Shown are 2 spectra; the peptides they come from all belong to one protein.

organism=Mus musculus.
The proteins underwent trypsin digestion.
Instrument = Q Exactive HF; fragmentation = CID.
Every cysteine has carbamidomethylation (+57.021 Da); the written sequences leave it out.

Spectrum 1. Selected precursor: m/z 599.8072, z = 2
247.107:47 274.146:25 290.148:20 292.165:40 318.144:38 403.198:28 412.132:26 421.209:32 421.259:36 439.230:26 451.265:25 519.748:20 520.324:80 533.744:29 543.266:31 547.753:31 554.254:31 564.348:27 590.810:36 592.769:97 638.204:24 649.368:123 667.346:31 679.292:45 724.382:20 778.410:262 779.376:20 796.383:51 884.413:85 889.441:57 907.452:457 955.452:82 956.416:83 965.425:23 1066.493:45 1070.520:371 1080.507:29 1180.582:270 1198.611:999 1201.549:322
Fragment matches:
- 421.259: y3
- 520.324: y4
- 649.368: y5
- 778.410: y6
- 907.452: y7
- 1070.520: y8
- 292.165: b2
- 421.209: b3
- 679.292: b5
- 889.441: y7-H2O
- 403.198: b3-H2O
- 590.810: p-H2O(2+)
- 1198.611: p
Top hit: KYEEEVVFR
Probability: 99%

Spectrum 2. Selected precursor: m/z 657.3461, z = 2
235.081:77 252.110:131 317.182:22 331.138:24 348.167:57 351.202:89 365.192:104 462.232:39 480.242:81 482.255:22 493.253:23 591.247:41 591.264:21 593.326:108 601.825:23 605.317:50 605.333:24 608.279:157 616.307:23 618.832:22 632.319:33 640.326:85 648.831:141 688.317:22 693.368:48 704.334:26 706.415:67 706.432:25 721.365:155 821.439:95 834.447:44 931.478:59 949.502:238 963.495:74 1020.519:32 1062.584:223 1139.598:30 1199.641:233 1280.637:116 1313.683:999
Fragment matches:
- 351.202: y3
- 480.242: y4
- 593.326: y5
- 706.415: y6
- 821.439: y7
- 949.502: y8
- 1062.584: y9
- 1199.641: y10
- 252.110: b2
- 365.192: b3
- 493.253: b4
- 608.279: b5
- 721.365: b6
- 834.447: b7
- 963.495: b8
- 482.255: b8(2+)
- 1020.519: b9
- 462.232: y4-H2O
- 931.478: y8-H2O
- 235.081: b2-NH3
- 348.167: b3-NH3
- 591.247: b5-NH3
- 704.334: b6-NH3
- 693.368: a6
- 648.831: p-NH3(2+)
- 1313.683: p
Top hit: NHLQDILEGFK
Probability: 99%

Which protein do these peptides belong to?
Keratin, type II cuticular Hb4 (Krt84, Q99M73).

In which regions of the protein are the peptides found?
NHLQDILEGFK (248-258), KYEEEVVFR (260-268).

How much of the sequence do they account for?
Of 603 residues, they cover 20 (3%).